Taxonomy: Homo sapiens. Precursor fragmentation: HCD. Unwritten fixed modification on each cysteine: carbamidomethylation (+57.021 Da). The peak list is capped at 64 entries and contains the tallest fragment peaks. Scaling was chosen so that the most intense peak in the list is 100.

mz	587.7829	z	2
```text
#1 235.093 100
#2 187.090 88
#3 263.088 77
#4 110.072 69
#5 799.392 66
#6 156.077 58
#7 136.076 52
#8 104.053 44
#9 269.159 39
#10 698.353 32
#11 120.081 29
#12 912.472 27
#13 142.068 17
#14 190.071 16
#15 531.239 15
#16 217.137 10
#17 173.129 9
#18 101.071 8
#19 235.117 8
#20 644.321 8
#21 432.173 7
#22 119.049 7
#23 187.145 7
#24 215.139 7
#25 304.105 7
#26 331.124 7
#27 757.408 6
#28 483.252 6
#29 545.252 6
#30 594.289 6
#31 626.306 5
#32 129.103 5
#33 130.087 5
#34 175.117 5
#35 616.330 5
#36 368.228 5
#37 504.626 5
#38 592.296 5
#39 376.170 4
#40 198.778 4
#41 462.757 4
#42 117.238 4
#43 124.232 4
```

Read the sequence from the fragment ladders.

The neutral mass is 1173.551 Da for the 2+ precursor at m/z 587.7829.

y-ion series, C-terminus onward, starting at 19.018 (water plus a proton):
y1 156.077: +137.059 = H
y2 269.159: +113.082 = L/I
y3 368.228: +99.069 = V
y4 483.252: +115.024 = D
y6 698.353: +215.101 = a gap that fits N + T, or Q + S (order open)
y7 799.392: +101.039 = T
y8 912.472: +113.080 = L/I
Delta mass, final y ion to intact peptide (MH+): 262.09 = a gap that fits D + F, or M + M (order open)

b series, read from the N-terminus, starting from a proton (1.007):
b2 263.088: +262.081 = a gap that fits D + F, or D + M(+15.99), or M + M (order open)
b3 376.170: +113.082 = L/I

From these steps alone: <gap 262.081>LT<gap 215.101>DVLH. Each L may be isoleucine.

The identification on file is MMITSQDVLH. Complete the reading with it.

The gap of 262.081 is MM, calculated 262.081.
The gap of 215.101 is SQ, calculated 215.091.
Its calculated mass is 1173.552 Da, and the precursor gives 1173.551.

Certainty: 0.99
Labelled peaks: 156.077 -> y1+, 269.159 -> y2+, 368.228 -> y3+, 483.252 -> y4+, 698.353 -> y6+, 799.392 -> y7+, 912.472 -> y8+, 263.088 -> b2+, 376.170 -> b3+, 594.289 -> y5-NH3+, 235.093 -> a2+, 187.145 -> int(IT-CO), 215.139 -> int(IT), 331.124 -> int(SQD), 432.173 -> int(TSQD), 101.071 -> immonium Q, 104.053 -> immonium M, 110.072 -> immonium H